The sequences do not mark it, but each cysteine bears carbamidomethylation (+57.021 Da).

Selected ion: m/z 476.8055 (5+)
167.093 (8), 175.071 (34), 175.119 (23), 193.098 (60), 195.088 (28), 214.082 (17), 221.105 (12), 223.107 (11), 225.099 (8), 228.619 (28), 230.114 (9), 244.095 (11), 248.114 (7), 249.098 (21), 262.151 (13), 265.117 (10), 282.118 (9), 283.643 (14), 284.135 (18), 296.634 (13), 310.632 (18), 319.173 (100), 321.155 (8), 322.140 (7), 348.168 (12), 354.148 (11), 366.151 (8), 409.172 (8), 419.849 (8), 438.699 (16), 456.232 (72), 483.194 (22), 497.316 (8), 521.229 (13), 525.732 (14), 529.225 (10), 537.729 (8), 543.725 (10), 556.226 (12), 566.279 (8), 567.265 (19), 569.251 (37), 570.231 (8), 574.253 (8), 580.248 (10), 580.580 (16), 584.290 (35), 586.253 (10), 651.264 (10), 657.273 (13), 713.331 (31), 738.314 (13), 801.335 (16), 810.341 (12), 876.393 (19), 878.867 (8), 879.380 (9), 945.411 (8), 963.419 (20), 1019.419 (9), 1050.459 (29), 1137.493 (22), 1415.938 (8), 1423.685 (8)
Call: SSGYTQHGSGSGHSSSYEQHGSR 0.99
Modified residues: none; Chemical formula: C95H138N34O39; Calculated monoisotopic mass: 2378.9860 Da; Precursor mass error: +2.1 ppm; Cleavages seen: 14 of 22; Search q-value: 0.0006; Measured neutral mass: 2378.991 Da
Explained peaks:
y1+ 175.12
y2+ 262.15
y3+ 319.17
y4+ 456.23
y4++ 228.62
y5+ 584.29
y6+ 713.33
y7+ 876.39
y7++ 438.70
y8+ 963.42
y9+ 1050.46
y9++ 525.73
y10+ 1137.49
y10++ 569.25
y14++ 738.31
y16++ 810.34
y17++ 878.87
y17+++ 586.25
b2+ 175.07
y5-H2O+ 566.28
y5-NH3+ 567.27
y5-H2O++ 283.64
y5-NH3++ 284.14
y6-H2O++ 348.17
y8-H2O+ 945.41
y16-H2O++ 801.34
b3-H2O+ 214.08
HG-CO internal 167.09
HG internal 195.09
HS internal 225.10
TQ internal 230.11
YT internal 265.12
HGS internal 282.12
GYT internal 322.14
SGYT internal 409.17

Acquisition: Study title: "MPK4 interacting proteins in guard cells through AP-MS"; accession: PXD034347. Origin (species): Arabidopsis thaliana. Recorded for this sample: treatment: bait: anti-FLAG immunoprecipitation; extract: anti-FLAG immunoprecipitate. Enzyme used for proteolysis: trypsin. Tandem mass spectra were obtained on Q Exactive by means of HCD fragmentation.